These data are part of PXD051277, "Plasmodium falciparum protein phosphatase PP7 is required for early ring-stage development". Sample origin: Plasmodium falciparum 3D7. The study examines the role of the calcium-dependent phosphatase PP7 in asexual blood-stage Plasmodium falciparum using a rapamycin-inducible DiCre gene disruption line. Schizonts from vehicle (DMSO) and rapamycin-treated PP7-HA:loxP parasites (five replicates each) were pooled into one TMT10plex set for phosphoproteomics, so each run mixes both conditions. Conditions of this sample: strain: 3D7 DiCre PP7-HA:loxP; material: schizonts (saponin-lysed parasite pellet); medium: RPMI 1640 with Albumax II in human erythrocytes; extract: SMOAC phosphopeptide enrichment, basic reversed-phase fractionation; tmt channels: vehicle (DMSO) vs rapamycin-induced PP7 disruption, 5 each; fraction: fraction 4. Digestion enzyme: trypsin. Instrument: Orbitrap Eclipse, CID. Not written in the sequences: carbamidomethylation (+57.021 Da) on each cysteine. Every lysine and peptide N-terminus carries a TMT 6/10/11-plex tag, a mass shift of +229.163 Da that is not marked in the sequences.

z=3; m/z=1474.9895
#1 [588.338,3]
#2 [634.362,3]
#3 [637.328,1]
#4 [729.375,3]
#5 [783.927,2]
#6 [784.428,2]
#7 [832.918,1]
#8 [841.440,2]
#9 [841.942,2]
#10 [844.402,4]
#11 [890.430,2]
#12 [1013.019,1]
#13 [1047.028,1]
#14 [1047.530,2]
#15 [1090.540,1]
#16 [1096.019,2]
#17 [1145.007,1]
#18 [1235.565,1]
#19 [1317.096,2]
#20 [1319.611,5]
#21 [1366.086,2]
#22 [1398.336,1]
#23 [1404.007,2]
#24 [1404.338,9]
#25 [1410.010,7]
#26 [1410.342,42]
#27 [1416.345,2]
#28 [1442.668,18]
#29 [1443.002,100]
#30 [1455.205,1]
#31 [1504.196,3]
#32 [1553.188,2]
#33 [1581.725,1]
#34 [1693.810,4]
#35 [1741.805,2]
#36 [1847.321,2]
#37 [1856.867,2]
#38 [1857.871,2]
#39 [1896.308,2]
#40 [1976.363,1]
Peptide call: GNVNDDFVNDNFIYYDS[Phospho]NIDDIYDKS[Phospho]DEEK
Probability: 0.90
Formula: C179[13C]12H281N40[15N]3O73P2
Theoretical neutral mass: 4421.9387 Da
Mass error: +1.8 ppm
Matched intensity: 17%
Backbone bonds with an ion: 11 of 29
From protein: Ubiquitin-like protein, putative (PF3D7_0922100, Q8I2T2)
Location: 1274-1303
Measured neutral mass: 4421.947 Da
Assigned peaks:
634.362 y3 +EEK
637.328 y6^2 +KS[Phospho]D
832.918 y9^2 +IYD
890.430 y10^2 +D
1145.007 y14^2
729.375 b5
844.402 b6 +D
1090.540 b8 +FV
1319.611 b10 +ND
1693.810 b13 +NFI
1856.867 b14 +Y
588.338 y6-98^2
783.927 y9-98^2
841.440 y10-98^2
1096.019 y14-98^2
1896.308 y26-18^2
784.428 y9-98^2 13C
841.942 y10-98^2 13C
1857.871 b14 13C